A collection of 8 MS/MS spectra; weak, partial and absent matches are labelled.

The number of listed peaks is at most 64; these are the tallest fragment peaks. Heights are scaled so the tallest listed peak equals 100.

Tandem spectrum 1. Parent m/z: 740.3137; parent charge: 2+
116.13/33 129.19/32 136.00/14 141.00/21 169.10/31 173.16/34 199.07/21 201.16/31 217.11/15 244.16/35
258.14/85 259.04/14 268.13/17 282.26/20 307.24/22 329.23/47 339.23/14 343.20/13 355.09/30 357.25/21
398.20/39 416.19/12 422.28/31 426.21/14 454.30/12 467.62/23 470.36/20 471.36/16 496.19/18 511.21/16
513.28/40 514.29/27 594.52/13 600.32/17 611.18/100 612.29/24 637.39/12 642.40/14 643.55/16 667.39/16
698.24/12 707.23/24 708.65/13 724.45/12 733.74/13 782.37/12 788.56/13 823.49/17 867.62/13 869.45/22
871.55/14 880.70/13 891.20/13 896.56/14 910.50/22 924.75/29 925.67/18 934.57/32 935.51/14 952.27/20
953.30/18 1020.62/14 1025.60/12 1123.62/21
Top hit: SLGVPAGEASPGC(+57.02)T(+79.97)P (0.90); alternatively SLGVPAGEAS(+79.97)PGC(+57.02)TP (0.10)
The site of the modification is ambiguous.
Assigned peaks, taking the likeliest candidate:
mz,ion
116.13,y1
173.16,a2
199.07,y2-H3PO4
201.16,b2
258.14,b3
329.23,a4
339.23,b4-H2O
357.25,b4
416.19,y4-H3PO4
426.21,a5
454.30,b5
496.19,y4-H2O
513.28,y5-H3PO4
600.32,y6-H3PO4
611.18,y5
612.29,y5 isotope
698.24,y6
782.37,b9
869.45,b10

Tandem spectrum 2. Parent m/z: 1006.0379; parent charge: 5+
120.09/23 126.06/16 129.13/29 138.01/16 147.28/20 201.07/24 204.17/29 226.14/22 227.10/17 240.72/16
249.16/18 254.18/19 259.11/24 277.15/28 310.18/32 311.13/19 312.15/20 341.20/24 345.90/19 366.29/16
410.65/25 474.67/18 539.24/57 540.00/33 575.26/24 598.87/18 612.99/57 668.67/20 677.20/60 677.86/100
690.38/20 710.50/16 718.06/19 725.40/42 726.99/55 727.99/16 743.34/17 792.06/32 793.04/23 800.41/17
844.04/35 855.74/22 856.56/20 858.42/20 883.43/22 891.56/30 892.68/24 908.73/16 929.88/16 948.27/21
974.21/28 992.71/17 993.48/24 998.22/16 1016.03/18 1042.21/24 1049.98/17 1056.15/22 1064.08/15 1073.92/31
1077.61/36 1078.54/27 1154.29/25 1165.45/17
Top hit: none found

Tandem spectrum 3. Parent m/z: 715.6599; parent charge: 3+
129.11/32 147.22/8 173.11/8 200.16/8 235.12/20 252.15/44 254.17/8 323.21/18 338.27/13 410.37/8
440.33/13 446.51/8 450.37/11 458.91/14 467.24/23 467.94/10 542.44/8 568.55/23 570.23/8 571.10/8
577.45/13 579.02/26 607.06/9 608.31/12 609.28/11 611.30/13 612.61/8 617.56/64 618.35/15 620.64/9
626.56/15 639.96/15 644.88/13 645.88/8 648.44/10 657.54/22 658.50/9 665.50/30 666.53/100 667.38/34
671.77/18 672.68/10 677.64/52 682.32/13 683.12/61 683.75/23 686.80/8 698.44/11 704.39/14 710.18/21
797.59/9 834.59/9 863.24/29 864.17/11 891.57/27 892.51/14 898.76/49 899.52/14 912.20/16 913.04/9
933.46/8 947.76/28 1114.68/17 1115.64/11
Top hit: none found

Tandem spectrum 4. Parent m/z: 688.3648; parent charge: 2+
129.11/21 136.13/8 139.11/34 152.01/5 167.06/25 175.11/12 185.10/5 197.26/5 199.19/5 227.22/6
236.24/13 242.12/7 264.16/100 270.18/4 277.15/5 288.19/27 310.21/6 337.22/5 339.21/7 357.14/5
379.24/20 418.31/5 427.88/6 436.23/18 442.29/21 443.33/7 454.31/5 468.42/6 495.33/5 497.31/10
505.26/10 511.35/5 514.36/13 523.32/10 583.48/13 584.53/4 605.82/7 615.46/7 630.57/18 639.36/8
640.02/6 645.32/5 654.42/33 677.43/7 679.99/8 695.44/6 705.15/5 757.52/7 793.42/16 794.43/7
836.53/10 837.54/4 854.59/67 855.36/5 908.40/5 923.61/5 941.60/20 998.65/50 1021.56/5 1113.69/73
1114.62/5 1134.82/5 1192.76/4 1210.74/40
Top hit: KLLLDPSSPPT(+79.97)K (0.90); alternatively KLLLDPSS(+79.97)PPTK (0.05)
The site of the modification is ambiguous.
Assigned peaks, taking the likeliest candidate:
mz,ion
129.11,y1-H2O
242.12,b2
310.21,y2-H2O
337.22,b3-H2O
468.42,b4
505.26,y4-NH3
511.35,y5-H3PO4
583.48,b5
584.53,b5 isotope
639.36,precursor-H3PO4^2+
695.44,y7-H3PO4
793.42,y7
794.43,y7 isotope
836.53,b8-H2O
854.59,b8
908.40,y8
1021.56,y9

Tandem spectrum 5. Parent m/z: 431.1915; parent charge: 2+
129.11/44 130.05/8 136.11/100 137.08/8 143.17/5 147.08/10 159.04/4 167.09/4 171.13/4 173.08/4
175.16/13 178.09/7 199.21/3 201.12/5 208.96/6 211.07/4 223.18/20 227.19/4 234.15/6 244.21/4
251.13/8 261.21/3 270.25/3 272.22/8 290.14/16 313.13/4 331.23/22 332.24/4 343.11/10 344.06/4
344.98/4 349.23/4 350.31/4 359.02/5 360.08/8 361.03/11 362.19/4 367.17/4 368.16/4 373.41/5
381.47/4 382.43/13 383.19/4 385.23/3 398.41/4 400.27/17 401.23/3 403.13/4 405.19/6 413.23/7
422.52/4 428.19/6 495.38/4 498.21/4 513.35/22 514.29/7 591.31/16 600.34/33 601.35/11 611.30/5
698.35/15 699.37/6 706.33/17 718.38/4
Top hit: YSLS(+79.97)PSK (0.99)
Assigned peaks:
mz,ion
129.11,y1-H2O
147.08,y1
223.18,a2
234.15,y2
251.13,b2
331.23,y3
382.43,precursor-H3PO4^2+
400.27,y4-H3PO4
401.23,y4-H3PO4 isotope
498.21,y4
513.35,y5-H3PO4
514.29,y5-H3PO4 isotope
600.34,y6-H3PO4
601.35,y6-H3PO4 isotope
611.30,y5
698.35,y6
699.37,y6 isotope

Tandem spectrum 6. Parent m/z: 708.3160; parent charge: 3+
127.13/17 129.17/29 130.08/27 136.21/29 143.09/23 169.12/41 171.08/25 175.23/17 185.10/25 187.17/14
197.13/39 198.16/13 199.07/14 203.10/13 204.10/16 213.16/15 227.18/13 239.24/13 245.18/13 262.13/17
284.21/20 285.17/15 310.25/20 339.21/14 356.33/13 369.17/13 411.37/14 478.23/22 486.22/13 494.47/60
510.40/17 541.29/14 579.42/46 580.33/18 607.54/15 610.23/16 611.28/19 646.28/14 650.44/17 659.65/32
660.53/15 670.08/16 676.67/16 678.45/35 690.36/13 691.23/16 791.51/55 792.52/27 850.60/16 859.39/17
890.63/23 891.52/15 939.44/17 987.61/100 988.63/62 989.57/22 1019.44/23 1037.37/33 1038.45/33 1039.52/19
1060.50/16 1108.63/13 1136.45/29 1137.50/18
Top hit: HTGS(+79.97)GEDESGVPVLVTSESR (0.70); alternatively HT(+79.97)GSGEDESGVPVLVTSESR (0.15); alternatively HTGSGEDES(+79.97)GVPVLVTSESR (0.15)
The site of the modification is ambiguous.
Assigned peaks, taking the likeliest candidate:
mz,ion
175.23,y1
239.24,b2
245.18,y2-NH3
262.13,y2
478.23,y4
494.47,y9^2+
510.40,b10-H2O^2+
579.42,y5
580.33,y5 isotope
678.45,y6
791.51,y7
792.52,y7 isotope
890.63,y8
891.52,y8 isotope
939.44,b10-H3PO4
987.61,y9
988.63,y9 isotope
1037.37,b10
1038.45,b11-H3PO4
1039.52,b11-H3PO4 isotope
1136.45,b11
1137.50,b11 isotope

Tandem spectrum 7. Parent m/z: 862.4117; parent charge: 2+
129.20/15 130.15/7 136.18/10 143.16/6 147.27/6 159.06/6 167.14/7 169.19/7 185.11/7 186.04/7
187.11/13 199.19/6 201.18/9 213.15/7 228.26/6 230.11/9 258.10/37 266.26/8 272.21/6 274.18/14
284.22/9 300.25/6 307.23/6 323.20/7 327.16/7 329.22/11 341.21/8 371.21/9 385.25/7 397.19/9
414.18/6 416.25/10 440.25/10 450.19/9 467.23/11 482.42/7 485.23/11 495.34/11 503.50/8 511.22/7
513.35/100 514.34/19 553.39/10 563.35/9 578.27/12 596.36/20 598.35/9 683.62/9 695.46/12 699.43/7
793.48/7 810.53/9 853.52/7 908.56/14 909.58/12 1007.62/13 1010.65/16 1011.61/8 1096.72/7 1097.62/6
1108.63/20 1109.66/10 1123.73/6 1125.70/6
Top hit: ADAASSLTVDVT(+79.97)PPTAK (0.99)
Assigned peaks:
mz,ion
129.20,y1-H2O
147.27,y1
159.06,a2
169.19,b2-H2O
187.11,b2
201.18,y2-NH3
230.11,a3
258.10,b3
329.22,b4
416.25,b5 or y4
485.23,b6-H2O
495.34,y5-H2O or y9-H2O^2+
513.35,y5
514.34,y5 isotope
596.36,y6-H3PO4
598.35,b7-H2O
695.46,y7-H3PO4
699.43,b8-H2O
793.48,y7
810.53,y8-H3PO4
853.52,precursor-H2O^2+
908.56,y8
1007.62,y9
1010.65,y10-H3PO4
1011.61,y10-H3PO4 isotope
1108.63,y10
1109.66,y10 isotope
1123.73,y11-H3PO4

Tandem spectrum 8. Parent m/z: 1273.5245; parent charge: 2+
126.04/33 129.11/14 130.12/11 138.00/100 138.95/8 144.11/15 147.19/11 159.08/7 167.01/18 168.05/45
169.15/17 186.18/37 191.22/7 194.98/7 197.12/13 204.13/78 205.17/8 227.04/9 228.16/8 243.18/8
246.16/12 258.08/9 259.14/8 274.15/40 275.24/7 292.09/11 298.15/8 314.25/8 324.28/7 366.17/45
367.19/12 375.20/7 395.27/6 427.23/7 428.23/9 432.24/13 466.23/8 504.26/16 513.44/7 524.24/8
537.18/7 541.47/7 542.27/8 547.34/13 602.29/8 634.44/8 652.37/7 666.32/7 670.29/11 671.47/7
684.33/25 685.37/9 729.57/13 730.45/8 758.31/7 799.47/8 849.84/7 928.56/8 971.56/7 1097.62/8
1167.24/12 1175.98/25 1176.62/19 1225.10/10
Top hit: not identified

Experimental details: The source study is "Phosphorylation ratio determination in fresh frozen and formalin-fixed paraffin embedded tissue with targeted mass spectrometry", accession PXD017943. Material from Homo sapiens was analysed. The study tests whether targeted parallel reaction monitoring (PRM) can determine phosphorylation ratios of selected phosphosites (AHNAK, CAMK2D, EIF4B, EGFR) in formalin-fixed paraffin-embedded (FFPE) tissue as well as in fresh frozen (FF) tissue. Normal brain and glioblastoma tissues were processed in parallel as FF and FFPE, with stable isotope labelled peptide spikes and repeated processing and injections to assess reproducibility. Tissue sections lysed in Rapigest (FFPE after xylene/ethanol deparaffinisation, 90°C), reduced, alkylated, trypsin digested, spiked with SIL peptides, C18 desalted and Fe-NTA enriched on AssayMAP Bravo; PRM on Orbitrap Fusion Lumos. Tandem mass spectra were obtained on Orbitrap Fusion Lumos. Fragment m/z values are accurate only to about 0.5.